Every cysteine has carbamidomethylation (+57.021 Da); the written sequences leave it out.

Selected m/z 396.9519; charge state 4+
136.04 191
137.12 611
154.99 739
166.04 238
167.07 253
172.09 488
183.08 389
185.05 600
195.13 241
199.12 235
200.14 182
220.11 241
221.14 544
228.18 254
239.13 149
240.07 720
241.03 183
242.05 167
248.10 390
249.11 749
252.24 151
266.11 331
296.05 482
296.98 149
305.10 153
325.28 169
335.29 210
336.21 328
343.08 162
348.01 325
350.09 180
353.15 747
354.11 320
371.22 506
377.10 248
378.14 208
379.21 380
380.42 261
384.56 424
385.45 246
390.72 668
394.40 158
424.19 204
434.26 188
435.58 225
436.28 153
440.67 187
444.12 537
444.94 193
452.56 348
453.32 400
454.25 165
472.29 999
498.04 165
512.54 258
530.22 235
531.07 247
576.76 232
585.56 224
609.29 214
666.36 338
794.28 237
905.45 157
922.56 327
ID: GNLIQHQQGHTGER(+10) (0.99)
Modifications: a heavy SILAC label on R14
Calculated monoisotopic mass: 1583.7792 Da
Share of listed intensity explained: 20%
Bonds covered: 9 of 13
Stretches of unproven order: G1-N2, L3-Q5, G12-E13
Annotation: 172.09 [b2] | 185.05 [y1] | 371.22 [y3] | 472.29 [y4] | 530.22 [y9(2+)] | 609.29 [y5] | 666.36 [y6] | 794.28 [y7] | 905.45 [y8-NH3] | 922.56 [y8]

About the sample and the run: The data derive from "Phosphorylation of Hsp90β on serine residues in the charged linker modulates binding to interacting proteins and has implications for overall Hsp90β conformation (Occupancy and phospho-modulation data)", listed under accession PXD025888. Species of origin: Homo sapiens. Instrument for these spectra: Orbitrap Fusion. Expect fragment mass errors of up to 0.5 m/z.